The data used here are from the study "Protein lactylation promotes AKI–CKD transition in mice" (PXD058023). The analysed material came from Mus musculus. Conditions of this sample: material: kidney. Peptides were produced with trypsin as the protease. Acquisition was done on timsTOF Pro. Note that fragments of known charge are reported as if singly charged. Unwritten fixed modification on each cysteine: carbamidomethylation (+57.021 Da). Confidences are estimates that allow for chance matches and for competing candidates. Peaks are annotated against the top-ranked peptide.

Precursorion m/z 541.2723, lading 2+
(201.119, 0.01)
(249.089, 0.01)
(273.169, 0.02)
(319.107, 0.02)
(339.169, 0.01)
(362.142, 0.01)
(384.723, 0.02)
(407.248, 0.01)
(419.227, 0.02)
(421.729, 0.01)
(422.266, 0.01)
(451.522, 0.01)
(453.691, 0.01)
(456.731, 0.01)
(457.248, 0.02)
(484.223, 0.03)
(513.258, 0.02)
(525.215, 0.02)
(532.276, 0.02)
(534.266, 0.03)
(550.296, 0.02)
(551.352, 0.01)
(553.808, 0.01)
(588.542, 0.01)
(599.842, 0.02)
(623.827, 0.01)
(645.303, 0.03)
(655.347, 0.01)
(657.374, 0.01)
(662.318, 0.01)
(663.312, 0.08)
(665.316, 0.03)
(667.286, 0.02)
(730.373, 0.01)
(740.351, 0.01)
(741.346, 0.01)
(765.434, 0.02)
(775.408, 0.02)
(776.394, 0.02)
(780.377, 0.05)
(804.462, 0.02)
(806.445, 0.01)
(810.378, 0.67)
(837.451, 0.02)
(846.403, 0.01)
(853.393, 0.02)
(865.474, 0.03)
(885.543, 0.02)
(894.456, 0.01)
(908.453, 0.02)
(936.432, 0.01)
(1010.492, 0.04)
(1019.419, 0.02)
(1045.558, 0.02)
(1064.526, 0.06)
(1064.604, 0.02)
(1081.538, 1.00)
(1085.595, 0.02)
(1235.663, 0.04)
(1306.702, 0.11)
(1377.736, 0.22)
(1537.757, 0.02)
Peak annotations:
* 534.266 = y4
* 663.312 = y5
* 810.378 = y6
* 1010.492 = y7
* 419.227 = b3
* 662.318 = b5
* 775.408 = b6
* 645.303 = y5-18
* 1081.538 = precursor
Top hit: AK[Lactyl]FENLCK
ID confidence: moderate
Neutral mass: 1080.530 Da